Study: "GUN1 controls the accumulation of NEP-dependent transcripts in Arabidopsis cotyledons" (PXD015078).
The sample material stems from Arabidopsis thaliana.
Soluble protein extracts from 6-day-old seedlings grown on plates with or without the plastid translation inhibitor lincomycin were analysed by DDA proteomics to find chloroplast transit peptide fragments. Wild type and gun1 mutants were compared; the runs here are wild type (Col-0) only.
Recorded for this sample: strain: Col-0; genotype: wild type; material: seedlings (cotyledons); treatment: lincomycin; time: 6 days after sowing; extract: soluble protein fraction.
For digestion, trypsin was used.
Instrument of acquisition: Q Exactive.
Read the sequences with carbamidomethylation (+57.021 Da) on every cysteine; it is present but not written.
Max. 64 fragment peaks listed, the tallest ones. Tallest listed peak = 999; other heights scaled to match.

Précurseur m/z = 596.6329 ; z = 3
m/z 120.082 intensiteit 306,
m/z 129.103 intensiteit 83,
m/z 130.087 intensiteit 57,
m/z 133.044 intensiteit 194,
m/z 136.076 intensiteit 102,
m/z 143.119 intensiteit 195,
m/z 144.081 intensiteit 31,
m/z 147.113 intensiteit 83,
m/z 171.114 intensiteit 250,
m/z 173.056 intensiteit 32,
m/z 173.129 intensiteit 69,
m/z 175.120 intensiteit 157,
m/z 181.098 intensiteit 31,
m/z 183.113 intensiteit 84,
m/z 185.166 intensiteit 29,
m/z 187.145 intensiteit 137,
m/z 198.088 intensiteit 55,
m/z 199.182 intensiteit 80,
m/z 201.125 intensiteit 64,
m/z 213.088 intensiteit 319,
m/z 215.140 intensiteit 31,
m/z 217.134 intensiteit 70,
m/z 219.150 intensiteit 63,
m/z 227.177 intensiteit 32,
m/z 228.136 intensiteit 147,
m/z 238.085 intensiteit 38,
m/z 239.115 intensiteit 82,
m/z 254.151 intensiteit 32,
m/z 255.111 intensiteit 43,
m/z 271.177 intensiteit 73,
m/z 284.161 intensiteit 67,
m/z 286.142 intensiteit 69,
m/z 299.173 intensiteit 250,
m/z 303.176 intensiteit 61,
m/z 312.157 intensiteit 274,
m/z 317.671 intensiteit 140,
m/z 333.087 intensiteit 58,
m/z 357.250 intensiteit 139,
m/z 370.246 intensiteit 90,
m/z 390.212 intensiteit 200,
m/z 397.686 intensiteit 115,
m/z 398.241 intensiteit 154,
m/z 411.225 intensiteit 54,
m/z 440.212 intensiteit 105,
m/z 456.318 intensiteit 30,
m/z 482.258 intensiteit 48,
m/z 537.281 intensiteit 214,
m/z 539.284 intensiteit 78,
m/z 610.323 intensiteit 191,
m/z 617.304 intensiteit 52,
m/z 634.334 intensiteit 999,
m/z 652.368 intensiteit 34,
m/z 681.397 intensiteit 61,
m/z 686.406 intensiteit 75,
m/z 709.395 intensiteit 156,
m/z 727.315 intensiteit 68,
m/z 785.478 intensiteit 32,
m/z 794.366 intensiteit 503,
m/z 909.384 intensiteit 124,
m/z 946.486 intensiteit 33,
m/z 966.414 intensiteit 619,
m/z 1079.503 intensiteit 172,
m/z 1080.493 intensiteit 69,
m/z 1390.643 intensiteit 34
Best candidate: VAVGAPDVLGDCPFSQR, 99%
Molecular formula: C77H122N22O25S
Error: +5.4 ppm
Share of listed intensity explained: 72%
Bonds covered: 11 of 16
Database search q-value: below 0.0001
Measured neutral mass: 1786.877 Da
Order not shown by the fragments: V1-A2, V3-A5, P6-D7, G10-D11
Explained peaks: 634.33 is y5, 966.41 is y8, 794.37 is y6, 213.09 is int(PD), 120.08 is Imm-F, 312.16 is int(PDV), 171.11 is b2, 299.17 is int(AVGA), 537.28 is y4, 390.21 is y3, 143.12 is a2, 133.04 is Imm-C(cam), 610.32 is b7, 1079.50 is y9, 175.12 is y1, 709.40 is b8, 398.24 is b5, 228.14 is int(AVG), 317.67 is y5 2+, 397.69 is y6 2+, 370.25 is a5, 286.14 is int(LGD), 681.40 is a8, 303.18 is y2, 333.09 is int(GDC), 617.30 is y5-NH3, 1390.64 is y12, 173.06 is int(GD)